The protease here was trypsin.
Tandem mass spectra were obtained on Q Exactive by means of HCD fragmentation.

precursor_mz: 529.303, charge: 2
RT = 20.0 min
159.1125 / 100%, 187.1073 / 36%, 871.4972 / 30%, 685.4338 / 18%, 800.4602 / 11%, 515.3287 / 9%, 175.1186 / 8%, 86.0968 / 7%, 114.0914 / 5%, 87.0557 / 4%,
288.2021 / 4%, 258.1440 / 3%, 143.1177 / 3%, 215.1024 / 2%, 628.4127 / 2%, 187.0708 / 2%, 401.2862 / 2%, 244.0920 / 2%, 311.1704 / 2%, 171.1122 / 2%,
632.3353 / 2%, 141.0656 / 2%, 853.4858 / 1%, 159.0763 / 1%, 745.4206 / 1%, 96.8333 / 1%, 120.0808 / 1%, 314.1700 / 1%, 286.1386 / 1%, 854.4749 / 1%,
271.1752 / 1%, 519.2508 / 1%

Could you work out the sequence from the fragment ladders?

Precursor record: m/z 529.303 | charge 2+ | neutral mass 1056.591 Da.

y ladder (C-terminus first), start = water + proton (19.018):
y1 175.1186: +156.1008 = R
y2 288.2021: +113.0835 = L/I
y3 401.2862: +113.0841 = L/I
y4 515.3287: +114.0425 = N
y5 628.4127: +113.0840 = L/I
y6 685.4338: +57.0211 = G
y7 800.4602: +115.0264 = tentatively D
y8 871.4972: +71.0370 = A
The gap from the last y ion to the whole peptide (MH+) is 186.10, which corresponds to maybe S + V; order not shown

b ladder, read from the N-terminal end, beginning with a proton (1.007):
b2 187.1073: +186.1000 = maybe S + V; order not shown
b3 258.1440: +71.0367 = A

So far the sequence reads [gap 186.1000]A[gap 115.0264]GLNLLR, with masses in place of the unread parts. Mass does not tell L from I, so L stands for either.

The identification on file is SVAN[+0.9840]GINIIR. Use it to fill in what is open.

186.1000 Da is SV, whose residues add up to 186.100.
115.0264 Da is N[+0.9840], whose residues add up to 115.027.
Calculated mass 1056.593 Da; observed 1056.591 Da.

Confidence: secure, 99%
Labelled peaks:
175.1186: y1
288.2021: y2
401.2862: y3
515.3287: y4
628.4127: y5
685.4338: y6
800.4602: y7
871.4972: y8
187.1073: b2
258.1440: b3
271.1752: y2-17
854.4749: y8-17
159.1125: a2
143.1177: int. VA-28
159.0763: int. AN[+0.9840]-28
171.1122: int. VA
187.0708: int. AN[+0.9840]
244.0920: int. AN[+0.9840]G
286.1386: int. VAN[+0.9840]
86.0968: imm(L/I)
87.0557: imm(N)